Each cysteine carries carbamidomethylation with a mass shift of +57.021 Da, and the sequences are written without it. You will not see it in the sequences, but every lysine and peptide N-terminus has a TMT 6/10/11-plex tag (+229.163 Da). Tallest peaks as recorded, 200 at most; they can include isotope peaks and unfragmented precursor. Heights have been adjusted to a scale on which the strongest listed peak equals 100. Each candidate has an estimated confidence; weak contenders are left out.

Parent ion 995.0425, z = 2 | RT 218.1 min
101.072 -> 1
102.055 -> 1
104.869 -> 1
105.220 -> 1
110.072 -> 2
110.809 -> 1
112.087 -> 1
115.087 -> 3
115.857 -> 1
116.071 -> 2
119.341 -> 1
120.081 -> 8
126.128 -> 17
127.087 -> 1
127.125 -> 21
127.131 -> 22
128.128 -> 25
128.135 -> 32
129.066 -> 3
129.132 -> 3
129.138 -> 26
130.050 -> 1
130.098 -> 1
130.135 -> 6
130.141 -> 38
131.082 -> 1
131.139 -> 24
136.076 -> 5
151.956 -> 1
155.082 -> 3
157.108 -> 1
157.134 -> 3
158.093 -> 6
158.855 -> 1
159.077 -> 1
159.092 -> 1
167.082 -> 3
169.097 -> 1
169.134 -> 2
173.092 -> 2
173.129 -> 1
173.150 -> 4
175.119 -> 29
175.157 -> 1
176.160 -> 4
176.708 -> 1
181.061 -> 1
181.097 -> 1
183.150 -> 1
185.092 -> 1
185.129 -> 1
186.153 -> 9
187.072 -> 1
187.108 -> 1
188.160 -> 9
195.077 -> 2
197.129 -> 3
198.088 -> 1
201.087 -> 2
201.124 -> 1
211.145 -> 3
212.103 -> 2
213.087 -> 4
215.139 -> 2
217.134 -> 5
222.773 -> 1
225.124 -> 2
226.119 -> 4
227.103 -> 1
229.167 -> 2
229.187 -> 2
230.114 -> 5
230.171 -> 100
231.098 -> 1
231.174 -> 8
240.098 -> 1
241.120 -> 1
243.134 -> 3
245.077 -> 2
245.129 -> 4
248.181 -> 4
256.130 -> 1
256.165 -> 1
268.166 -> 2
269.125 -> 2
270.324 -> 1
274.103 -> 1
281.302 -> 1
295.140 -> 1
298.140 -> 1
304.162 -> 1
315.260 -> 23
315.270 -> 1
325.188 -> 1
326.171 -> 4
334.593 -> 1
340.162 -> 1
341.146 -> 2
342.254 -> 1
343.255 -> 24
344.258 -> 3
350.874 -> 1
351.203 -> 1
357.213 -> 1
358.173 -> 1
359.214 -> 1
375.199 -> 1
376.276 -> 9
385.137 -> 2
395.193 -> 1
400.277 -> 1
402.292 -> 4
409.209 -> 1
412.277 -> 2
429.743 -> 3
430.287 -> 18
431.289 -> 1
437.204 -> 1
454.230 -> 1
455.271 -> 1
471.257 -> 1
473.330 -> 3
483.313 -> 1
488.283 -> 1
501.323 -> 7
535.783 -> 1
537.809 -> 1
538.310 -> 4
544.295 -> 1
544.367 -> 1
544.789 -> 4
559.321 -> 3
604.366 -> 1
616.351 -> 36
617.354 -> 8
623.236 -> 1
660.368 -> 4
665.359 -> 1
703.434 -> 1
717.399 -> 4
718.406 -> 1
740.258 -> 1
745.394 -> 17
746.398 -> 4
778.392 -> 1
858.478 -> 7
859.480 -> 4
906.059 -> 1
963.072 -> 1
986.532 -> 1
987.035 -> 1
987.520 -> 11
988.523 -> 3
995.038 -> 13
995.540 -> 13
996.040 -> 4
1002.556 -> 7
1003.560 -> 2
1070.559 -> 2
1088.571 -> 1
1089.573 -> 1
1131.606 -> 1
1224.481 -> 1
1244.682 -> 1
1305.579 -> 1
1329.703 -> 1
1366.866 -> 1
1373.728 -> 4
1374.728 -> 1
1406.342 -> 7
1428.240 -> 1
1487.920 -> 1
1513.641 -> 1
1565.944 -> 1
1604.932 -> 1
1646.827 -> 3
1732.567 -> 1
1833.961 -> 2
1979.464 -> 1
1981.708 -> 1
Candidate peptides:
1) LSADELETQLTALAER (99%)
PTMs: only the fixed ones; Elemental formula: C82[13C]4H146N21[15N]O31; Calculated monoisotopic mass: 1988.0629 Da; Mass error: +3.8 ppm; Backbone bonds with an ion: 14 of 15; Neutral mass: 1988.070 Da; Order taken from the database: Q9-L10
Peak identities:
Q immonium	101.07
E immonium	102.06
R-NH3 immonium	112.09
reporter ion	126.13
reporter ion	127.13
reporter ion	127.13
reporter ion	128.13
reporter ion	128.14
reporter ion	129.13
reporter ion	129.14
reporter ion	130.14
reporter ion	130.14
int SA-CO	131.08
reporter ion	131.14
int TA-H2O	155.08
y(1)-H2O	157.11
int AL-CO	157.13
y(1)-NH3	158.09
int SA	159.08
int TA	173.09
y(1)	175.12
int AL	185.13
int AD	187.07
int LT-H2O	197.13
int AE	201.09
int TQ-H2O	212.10
int ET-H2O	213.09
int LT	215.14
int EL-H2O	225.12
int TQ	230.11
cleaved tag	230.17
int ET	231.10
cleaved tag isotope	231.17
int EL	243.13
int DE	245.08
int ALA	256.17
int SAD	274.10
y(2)	304.16
a(1)	315.26
b(1)	343.26
b(1) isotope	344.26
int TALA	357.21
y(3)-NH3	358.17
y(3)	375.20
a(2)	402.29
b(2)-H2O	412.28
b(2)	430.29
b(2) isotope	431.29
y(4)-NH3	471.26
a(3)	473.33
b(3)-H2O	483.31
y(4)	488.28
b(3)	501.32
y(5)	559.32
b(4)	616.35
b(4) isotope	617.35
y(6)	660.37
a(5)	717.40
a(5) isotope	718.41
b(5)	745.39
b(5) isotope	746.40
b(6)	858.48
b(6) isotope	859.48
precursor-NH3(2+)	986.53
precursor-NH3(2+) isotope	987.04
b(7)	987.52
b(7) isotope	988.52
precursor(2+)	995.04
precursor(2+) isotope	995.54
precursor(2+) 2nd isotope	996.04
y(9)	1002.56
y(9) isotope	1003.56
b(8)-H2O	1070.56
b(8)	1088.57
b(8) isotope	1089.57
y(10)	1131.61
y(11)	1244.68
b(10)	1329.70
y(12)	1373.73
y(12) isotope	1374.73
y(15)	1646.83

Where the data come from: Organism of origin: Emiliania huxleyi. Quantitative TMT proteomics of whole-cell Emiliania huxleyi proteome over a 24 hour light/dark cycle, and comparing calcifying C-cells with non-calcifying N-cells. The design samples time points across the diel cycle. Proteolysis was carried out with trypsin. The peptide ions were fragmented by HCD; the mass spectrometer was Q Exactive HF.